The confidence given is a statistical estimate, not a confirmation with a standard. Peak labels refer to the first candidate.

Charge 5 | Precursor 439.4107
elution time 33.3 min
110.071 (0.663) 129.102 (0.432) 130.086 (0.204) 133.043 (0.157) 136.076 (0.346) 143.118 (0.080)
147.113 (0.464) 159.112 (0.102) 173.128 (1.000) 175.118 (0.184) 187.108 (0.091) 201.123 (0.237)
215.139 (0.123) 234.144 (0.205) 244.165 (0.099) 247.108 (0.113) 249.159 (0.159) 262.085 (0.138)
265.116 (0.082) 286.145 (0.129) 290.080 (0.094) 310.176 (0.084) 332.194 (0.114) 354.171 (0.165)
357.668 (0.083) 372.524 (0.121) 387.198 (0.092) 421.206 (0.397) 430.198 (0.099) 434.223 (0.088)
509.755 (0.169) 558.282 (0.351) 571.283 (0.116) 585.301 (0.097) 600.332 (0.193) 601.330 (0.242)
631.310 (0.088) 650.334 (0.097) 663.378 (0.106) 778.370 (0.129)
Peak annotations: 147.113 -> y1, 234.144 -> y2, 434.223 -> y4, 571.283 -> y5, 286.145 -> y5 2+, 509.755 -> y10 2+, 558.282 -> y11 2+, 372.524 -> y11 3+, 201.123 -> b2, 129.102 -> y1-H2O, 130.086 -> y1-NH3, 173.128 -> a2, 159.112 -> int VS-CO, 187.108 -> int VS, 262.085 -> int C(cam)E-CO, 290.080 -> int C(cam)E, 110.071 -> imm. H, 133.043 -> imm. C(cam)
Peptide matches:
1. SIC(cam)EQVSHHPPAAAHHAESK: 0.90
Precursor error: -0.5 ppm
Cleavages seen: 7 of 19
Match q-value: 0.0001

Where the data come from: Source organism: Mus musculus. The sample: genotype: wild type; material: spleen; extract: integral membrane fraction (carbonate-extracted); time: adult. The sample was digested using trypsin.